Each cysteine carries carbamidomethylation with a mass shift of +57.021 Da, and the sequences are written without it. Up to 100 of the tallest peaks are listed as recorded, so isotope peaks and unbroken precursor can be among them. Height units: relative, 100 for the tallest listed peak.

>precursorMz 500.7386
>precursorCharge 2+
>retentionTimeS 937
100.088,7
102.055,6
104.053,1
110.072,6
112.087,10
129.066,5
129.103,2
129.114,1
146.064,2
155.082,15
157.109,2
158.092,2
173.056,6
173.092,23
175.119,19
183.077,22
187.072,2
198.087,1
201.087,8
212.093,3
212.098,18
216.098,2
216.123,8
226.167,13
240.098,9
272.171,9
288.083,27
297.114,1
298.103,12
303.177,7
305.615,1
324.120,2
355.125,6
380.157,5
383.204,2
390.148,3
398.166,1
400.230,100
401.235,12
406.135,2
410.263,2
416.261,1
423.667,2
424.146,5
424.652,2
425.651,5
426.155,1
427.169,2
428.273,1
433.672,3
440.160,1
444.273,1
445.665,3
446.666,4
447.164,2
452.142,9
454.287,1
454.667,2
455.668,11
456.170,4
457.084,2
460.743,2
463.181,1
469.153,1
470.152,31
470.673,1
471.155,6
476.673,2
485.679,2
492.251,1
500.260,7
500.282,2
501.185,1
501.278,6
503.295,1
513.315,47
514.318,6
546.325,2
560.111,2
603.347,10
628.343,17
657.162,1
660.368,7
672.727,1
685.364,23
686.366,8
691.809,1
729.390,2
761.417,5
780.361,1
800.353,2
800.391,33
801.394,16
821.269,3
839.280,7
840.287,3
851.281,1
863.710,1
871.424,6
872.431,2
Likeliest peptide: EADGDLPQR, 0.99
Modifications: none; Elemental formula: C40H65N13O17; Precursor mass error: +0.5 ppm; Matched intensity: 64%; From protein: Protein phosphatase 1 regulatory subunit 26 (PPP1R26, Q5T8A7); Taxon: Homo sapiens; Order taken from the database: none
Fragment annotation:
175.119: y1
303.177: y2
400.230: y3
513.315: y4
628.343: y5
685.364: y6
800.391: y7
871.424: y8
201.087: b2
157.109: y1-18
158.092: y1-17
383.204: y3-17
183.077: b2-18
298.103: b3-18
355.125: b4-18
470.152: b5-18
102.055: a1
173.092: a2
173.056: DG internal
187.072: AD internal
288.083: DGD internal
112.087: imm R-17
129.114: imm R
401.235: y3 isotope
471.155: b5-18 isotope
514.318: y4 isotope
686.366: y6 isotope
801.394: y7 isotope
872.431: y8 isotope

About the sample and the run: This sample is of Homo sapiens origin. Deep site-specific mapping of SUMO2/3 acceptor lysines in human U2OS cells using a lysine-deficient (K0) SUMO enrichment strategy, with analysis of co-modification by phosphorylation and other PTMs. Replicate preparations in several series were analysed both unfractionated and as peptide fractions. Conditions of this sample: strain: U2OS; material: cells; method: Q Exactive HF; fraction: F0. Digestion enzyme: trypsin. For these spectra the fragmentation method was HCD.